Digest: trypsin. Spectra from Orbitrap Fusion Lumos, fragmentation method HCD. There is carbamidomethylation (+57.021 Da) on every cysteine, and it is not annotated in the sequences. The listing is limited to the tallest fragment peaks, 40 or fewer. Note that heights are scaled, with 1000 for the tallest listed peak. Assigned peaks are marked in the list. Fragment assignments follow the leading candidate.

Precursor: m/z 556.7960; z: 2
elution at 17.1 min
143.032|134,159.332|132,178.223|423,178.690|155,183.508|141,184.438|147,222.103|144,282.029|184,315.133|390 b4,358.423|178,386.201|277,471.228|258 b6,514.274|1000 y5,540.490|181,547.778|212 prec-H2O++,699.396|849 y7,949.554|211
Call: AGADVGKPGANR, probable, 90%
PTMs: none | Theoretical neutral mass: 1111.5734 Da | Mass error: +3.6 ppm | Bond coverage: 4 of 11 | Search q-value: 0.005 | Stretches of unproven order: A1-D4, P8-R12